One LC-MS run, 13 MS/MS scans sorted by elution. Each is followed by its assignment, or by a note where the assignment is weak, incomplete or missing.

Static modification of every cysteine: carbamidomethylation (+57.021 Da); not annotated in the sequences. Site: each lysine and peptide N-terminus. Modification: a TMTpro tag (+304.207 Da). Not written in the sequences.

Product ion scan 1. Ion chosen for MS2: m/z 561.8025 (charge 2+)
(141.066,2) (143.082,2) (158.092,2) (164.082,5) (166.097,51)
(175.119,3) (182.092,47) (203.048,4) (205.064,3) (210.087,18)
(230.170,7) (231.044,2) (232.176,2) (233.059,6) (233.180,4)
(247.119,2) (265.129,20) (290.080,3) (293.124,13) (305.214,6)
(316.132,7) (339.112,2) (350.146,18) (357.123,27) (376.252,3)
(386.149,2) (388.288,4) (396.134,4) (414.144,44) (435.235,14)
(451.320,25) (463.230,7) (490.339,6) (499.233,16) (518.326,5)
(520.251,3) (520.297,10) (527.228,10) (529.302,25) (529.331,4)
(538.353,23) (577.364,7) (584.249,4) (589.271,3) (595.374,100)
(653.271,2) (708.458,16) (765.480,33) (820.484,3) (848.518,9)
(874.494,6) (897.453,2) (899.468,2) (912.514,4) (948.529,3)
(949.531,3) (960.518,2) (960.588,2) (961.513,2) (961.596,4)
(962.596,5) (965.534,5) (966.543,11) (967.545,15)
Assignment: no peptide assigned

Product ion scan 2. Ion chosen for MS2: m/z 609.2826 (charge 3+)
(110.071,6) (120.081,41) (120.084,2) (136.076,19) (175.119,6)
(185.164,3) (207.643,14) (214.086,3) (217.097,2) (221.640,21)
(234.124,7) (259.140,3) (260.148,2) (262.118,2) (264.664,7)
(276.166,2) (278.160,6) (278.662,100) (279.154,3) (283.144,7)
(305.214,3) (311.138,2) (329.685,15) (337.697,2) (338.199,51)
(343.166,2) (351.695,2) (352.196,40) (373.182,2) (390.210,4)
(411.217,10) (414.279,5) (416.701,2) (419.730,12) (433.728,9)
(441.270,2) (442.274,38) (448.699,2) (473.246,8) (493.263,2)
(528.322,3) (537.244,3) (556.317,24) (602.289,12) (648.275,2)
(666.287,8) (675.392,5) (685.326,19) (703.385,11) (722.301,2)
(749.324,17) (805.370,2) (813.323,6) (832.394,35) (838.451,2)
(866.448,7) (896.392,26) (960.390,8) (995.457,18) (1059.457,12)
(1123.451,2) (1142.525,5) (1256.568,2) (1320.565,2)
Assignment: HNFYFM[+15.9949]EM[+15.9949]NTR
ID confidence: almost certain
Species: Mus musculus
Explained peaks:
mz,ion
110.07,Imm-H
120.08,Imm-F
136.08,Imm-Y
175.12,y1
221.64,b1(2+)
234.12,NF-CO internal
259.14,y2-NH3
262.12,NF internal
276.17,y2
278.66,b2(2+)
283.14,FY-CO internal
305.21,cleaved tag
311.14,FY internal
352.20,b3(2+)
373.18,y3-NH3
390.21,y3
414.28,a1
433.73,b4(2+)
442.27,b1
473.25,y4-CH4SO
528.32,a2
537.24,y4
556.32,b2
602.29,y5-CH4SO
648.28,y5-H2O
666.29,y5
675.39,a3
703.39,b3
749.32,y6-CH4SO
813.32,y6
838.45,a4
866.45,b4
896.39,y7-CH4SO
960.39,y7
1059.46,y8-CH4SO
1123.45,y8
1320.57,y10-CH4SO

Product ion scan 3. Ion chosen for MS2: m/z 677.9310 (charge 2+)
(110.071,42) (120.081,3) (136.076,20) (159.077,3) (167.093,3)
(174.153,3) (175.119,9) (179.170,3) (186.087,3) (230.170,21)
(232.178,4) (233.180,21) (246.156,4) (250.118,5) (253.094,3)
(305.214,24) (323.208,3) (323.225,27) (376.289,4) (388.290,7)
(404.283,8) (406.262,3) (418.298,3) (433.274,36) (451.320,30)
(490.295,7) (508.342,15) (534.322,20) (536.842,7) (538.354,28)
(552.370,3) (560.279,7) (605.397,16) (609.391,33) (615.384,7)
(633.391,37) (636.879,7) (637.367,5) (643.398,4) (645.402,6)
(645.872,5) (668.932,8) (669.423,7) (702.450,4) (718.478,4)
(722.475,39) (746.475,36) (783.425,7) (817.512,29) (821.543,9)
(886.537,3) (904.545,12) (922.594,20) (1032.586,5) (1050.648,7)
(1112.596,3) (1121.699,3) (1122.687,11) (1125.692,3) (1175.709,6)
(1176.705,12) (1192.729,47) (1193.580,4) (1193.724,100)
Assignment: QTVLASK
ID confidence: almost certain
Species: Mus musculus
Explained peaks:
mz,ion
159.08,AS internal
305.21,cleaved tag
433.27,b1
451.32,y1
534.32,b2
538.35,y2
605.40,a3
609.39,y3
615.38,b3-H2O
633.39,b3
668.93,precursor-H2O(2+)
669.42,precursor-NH3(2+)
718.48,a4
722.48,y4
746.48,b4
817.51,b5
821.54,y5
886.54,b6-H2O
904.55,b6
922.59,y6

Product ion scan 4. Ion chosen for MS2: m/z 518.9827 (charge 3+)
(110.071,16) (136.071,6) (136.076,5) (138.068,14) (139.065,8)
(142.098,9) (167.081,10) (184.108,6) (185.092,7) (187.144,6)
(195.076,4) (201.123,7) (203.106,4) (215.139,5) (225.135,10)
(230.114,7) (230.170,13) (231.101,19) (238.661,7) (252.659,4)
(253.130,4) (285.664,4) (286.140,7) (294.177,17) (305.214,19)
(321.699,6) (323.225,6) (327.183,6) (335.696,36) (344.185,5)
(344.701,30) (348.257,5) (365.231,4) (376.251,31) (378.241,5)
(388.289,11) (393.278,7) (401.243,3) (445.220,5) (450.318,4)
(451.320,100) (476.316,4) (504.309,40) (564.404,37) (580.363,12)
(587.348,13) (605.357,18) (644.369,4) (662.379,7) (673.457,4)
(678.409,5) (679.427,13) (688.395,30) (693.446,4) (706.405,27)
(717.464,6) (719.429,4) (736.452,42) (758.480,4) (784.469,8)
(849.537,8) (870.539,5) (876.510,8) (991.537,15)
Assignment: AQTTLGDLK
ID confidence: almost certain
Species: Mus musculus
Explained peaks:
mz,ion
187.14,TL-CO internal
215.14,TL internal
230.11,QT internal
286.14,LGD internal
305.21,cleaved tag
348.26,a1
376.25,b1
451.32,y1
476.32,a2
504.31,b2
564.40,y2
587.35,b3-H2O
605.36,b3
678.41,a4
679.43,y3
688.40,b4-H2O
706.41,b4
719.43,y4-NH3
736.45,y4
849.54,y5
876.51,b6
991.54,b7

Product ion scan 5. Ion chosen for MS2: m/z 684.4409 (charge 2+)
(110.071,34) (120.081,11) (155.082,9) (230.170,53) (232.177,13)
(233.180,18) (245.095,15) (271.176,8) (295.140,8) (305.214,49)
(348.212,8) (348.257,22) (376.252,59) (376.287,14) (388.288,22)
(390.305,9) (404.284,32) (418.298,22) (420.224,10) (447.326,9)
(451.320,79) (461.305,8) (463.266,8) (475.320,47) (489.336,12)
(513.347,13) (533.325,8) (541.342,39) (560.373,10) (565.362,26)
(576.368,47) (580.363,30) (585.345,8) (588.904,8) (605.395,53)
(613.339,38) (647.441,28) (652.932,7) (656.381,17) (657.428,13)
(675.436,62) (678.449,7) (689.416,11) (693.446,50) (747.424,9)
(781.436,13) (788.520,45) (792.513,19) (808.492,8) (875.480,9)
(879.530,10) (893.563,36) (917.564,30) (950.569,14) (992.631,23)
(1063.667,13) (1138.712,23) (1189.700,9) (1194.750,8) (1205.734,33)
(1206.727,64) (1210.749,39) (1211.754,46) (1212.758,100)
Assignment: AVTVLEK
ID confidence: almost certain
Species: Mus musculus
Explained peaks:
mz,ion
305.21,cleaved tag
348.26,a1
376.25,b1
447.33,a2
451.32,y1
475.32,b2
576.37,b3
580.36,y2
647.44,a4
657.43,b4-H2O
675.44,b4
693.45,y3
788.52,b5
792.51,y4
893.56,y5
917.56,b6
992.63,y6

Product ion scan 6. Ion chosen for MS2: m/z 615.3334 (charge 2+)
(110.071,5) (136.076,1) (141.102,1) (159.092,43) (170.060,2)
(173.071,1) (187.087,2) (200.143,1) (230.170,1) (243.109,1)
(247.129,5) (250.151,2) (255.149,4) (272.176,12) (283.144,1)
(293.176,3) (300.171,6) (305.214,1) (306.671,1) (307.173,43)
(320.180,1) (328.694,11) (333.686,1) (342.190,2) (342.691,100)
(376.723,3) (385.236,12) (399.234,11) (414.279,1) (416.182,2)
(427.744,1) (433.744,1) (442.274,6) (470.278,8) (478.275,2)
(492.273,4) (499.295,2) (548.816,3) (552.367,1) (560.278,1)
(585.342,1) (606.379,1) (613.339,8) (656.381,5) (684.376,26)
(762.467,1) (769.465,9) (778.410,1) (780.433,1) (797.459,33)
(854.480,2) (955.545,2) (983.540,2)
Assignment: unidentified

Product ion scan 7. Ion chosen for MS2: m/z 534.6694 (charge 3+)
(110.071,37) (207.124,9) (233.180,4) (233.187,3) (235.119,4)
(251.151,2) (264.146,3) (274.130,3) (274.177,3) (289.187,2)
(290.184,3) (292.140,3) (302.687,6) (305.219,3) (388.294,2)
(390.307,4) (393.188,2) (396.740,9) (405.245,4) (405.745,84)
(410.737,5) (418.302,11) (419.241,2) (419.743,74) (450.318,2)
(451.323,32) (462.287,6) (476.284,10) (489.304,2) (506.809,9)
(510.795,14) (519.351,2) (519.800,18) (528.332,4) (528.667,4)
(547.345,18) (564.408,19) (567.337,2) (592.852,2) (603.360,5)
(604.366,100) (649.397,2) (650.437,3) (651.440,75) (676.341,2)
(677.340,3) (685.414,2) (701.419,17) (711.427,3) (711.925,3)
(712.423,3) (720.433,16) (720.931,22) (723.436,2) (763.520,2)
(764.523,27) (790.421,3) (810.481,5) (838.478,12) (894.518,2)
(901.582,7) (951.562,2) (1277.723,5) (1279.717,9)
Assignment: LEGPHLSLK
ID confidence: almost certain
Species: Mus musculus
Explained peaks:
mz,ion
110.07,Imm-H
207.12,PH-CO internal
235.12,PH internal
251.15,HL internal
292.14,GPH internal
390.31,a1
410.74,b5-H2O(2+)
418.30,b1
419.74,b5(2+)
451.32,y1
476.28,b6(2+)
510.80,b7-H2O(2+)
519.35,a2
519.80,b7(2+)
528.33,y7(2+)
528.67,precursor-H2O(3+)
547.35,b2
564.41,y2
567.34,b8-H2O(2+)
592.85,y8(2+)
604.37,b3
651.44,y3
701.42,b4
764.52,y4
810.48,a5
838.48,b5
901.58,y5
951.56,b6

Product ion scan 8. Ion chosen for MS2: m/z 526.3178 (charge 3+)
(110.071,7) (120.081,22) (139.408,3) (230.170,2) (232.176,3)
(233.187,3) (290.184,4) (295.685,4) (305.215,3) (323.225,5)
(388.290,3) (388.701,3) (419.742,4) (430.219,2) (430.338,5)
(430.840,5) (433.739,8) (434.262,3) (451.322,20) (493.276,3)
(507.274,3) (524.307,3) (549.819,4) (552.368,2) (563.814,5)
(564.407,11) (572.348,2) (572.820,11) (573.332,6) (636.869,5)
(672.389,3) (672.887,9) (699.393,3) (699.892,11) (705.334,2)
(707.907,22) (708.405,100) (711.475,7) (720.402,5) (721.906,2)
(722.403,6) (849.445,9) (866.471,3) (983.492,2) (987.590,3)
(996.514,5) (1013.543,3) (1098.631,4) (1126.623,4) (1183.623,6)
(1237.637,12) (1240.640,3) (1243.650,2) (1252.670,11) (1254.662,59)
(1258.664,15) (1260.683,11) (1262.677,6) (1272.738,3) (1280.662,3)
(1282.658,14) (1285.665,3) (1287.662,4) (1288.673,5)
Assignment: ERFEFLK
ID confidence: highly likely
Species: Mus musculus
Explained peaks:
mz,ion
120.08,Imm-F
295.69,b2(2+)
305.22,cleaved tag
433.74,b4(2+)
434.26,b1
451.32,y1
507.27,b5(2+)
563.81,b6(2+)
564.41,y2
572.35,y6(2+)
573.33,b2-NH3
711.48,y3
720.40,b3-NH3
849.45,b4-NH3
866.47,b4
987.59,y5
996.51,b5-NH3
1013.54,b5
1098.63,a6
1126.62,b6

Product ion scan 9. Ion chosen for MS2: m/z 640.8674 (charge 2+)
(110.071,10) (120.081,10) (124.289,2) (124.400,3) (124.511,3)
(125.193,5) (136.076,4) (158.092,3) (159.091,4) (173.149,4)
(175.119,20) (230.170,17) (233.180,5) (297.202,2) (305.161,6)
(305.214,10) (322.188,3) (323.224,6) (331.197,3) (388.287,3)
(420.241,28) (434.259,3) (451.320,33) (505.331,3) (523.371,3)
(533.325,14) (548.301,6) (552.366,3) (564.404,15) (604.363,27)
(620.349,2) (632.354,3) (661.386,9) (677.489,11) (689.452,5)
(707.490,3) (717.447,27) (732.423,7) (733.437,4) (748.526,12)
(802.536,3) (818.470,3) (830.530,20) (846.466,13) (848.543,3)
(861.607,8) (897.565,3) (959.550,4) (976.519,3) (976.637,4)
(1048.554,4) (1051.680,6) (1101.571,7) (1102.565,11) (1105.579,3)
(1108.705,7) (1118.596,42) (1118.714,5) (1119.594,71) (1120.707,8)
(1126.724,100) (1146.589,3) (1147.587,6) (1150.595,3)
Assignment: ENLANIFR
ID confidence: highly likely
Species: Mus musculus
Explained peaks:
mz,ion
120.08,Imm-F
158.09,y1-NH3
175.12,y1
305.16,y2-NH3
305.21,cleaved tag
322.19,y2
434.26,b1
548.30,b2
620.35,y5
632.35,precursor-NH3(2+)
661.39,b3
732.42,b4
733.44,y6
818.47,a5
846.47,b5
959.55,b6

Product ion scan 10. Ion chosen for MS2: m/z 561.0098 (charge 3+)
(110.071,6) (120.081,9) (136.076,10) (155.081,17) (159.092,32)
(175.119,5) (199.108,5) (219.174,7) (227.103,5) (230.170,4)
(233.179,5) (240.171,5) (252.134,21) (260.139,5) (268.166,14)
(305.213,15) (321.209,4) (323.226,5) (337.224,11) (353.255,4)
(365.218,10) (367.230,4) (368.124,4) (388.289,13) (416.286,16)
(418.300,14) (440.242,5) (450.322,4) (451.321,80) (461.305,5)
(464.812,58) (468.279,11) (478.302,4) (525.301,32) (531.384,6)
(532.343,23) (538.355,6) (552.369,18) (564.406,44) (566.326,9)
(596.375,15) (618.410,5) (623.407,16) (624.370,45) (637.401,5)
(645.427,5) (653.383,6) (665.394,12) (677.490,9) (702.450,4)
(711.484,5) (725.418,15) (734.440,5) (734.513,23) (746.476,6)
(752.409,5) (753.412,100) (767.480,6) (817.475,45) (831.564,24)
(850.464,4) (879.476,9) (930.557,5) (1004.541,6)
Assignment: YGVEPPGLIK
ID confidence: almost certain
Species: Mus musculus
Explained peaks:
mz,ion
136.08,Imm-Y
155.08,PG internal
199.11,EP-CO internal
227.10,EP internal
252.13,PPG internal
268.17,PGL internal
305.21,cleaved tag
365.22,PPGL internal
416.29,y5(2+)
451.32,y1
464.81,y6(2+)
468.28,b1
478.30,PPGLI internal
525.30,b2
564.41,y2
596.38,a3
624.37,b3
677.49,y3
725.42,a4
734.51,y4
753.41,b4
831.56,y5
850.46,b5
1004.54,b7

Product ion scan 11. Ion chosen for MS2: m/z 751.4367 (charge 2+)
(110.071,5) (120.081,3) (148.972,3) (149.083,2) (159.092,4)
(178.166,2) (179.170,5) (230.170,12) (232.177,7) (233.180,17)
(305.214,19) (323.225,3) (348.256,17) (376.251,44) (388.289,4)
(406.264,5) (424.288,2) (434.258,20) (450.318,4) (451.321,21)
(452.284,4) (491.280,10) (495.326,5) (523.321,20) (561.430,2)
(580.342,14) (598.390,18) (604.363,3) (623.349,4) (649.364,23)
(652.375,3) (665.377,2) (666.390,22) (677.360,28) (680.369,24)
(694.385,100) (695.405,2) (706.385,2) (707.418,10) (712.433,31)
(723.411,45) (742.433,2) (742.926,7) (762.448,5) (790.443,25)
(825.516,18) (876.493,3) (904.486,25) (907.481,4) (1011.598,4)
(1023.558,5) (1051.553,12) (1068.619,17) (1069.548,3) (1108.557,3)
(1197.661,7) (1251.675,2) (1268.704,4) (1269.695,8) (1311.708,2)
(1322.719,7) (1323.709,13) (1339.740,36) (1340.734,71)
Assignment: EGWLNFK
ID confidence: almost certain
Species: Mus musculus
Explained peaks:
mz,ion
120.08,Imm-F
159.09,Imm-W
305.21,cleaved tag
406.26,a1
434.26,b1
451.32,y1
491.28,b2
598.39,y2
649.36,a3
677.36,b3
695.41,y3-NH3
712.43,y3
742.43,precursor-H2O(2+)
742.93,precursor-NH3(2+)
762.45,a4
790.44,b4
825.52,y4
876.49,a5
904.49,b5
1011.60,y5
1023.56,a6
1051.55,b6
1068.62,y6

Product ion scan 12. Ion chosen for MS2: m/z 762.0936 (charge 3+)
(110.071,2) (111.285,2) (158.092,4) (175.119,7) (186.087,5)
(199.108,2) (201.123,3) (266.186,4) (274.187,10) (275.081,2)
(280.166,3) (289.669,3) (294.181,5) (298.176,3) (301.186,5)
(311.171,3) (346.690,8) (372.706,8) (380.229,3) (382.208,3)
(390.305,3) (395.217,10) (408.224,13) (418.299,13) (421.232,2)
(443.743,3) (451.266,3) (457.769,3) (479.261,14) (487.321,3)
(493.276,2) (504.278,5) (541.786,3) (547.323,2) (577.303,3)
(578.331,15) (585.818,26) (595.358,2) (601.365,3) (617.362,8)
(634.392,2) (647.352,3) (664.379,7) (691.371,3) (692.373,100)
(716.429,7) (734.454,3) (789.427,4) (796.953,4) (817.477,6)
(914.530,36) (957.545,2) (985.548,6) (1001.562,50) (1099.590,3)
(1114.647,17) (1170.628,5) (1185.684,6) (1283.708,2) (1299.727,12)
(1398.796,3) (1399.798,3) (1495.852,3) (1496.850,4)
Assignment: LCNPPVNAISPTVITEVR
ID confidence: almost certain
Species: Mus musculus
Explained peaks:
mz,ion
158.09,y1-NH3
175.12,y1
186.09,NA internal
199.11,PT internal
201.12,IS internal
274.19,y2
275.08,CN internal
280.17,ISP-H2O internal
294.18,PPV internal
298.18,ISP internal
311.17,PVN internal
382.21,PVNA internal
390.31,a1
408.22,NPPV internal
418.30,b1
457.77,y8(2+)
479.26,PPVNA internal
504.28,y4
578.33,b2
617.36,y5
664.38,a3
692.37,b3
716.43,y6
789.43,b4
796.95,y15(2+)
817.48,y7
914.53,y8
957.55,a6
985.55,b6
1001.56,y9
1099.59,b7
1114.65,y10
1170.63,b8
1185.68,y11
1283.71,b9
1299.73,y12
1398.80,y13
1399.80,y13 isotope
1495.85,y14
1496.85,y14 isotope

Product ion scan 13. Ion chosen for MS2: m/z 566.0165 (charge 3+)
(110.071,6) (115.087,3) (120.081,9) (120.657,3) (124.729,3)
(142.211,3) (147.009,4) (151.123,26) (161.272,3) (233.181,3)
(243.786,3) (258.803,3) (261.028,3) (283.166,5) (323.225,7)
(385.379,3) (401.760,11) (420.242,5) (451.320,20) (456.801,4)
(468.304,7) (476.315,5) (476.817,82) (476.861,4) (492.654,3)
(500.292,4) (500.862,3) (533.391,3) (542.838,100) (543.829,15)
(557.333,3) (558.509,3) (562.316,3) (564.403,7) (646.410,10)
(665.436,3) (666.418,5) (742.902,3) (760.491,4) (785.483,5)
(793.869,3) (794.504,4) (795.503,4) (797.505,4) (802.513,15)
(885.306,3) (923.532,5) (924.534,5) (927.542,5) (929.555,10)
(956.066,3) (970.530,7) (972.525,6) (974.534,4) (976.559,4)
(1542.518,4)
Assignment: unidentified

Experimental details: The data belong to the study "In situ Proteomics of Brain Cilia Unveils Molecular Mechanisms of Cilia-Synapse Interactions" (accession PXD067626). Origin (species): Mus musculus. Proximity biotinylation with an Arl13b-TurboID knock-in mouse was used to map the proteome of primary cilia in brain and compare it with kidney cilia. Streptavidin-enriched biotinylated proteins from TurboID and control tissues were quantified by multiplexed TMTpro proteomics after high-pH fractionation. Recorded for this sample: extract: streptavidin-enriched biotinylated proteins; fraction: fraction 6. The protease used was trypsin. MS/MS fragmentation: HCD.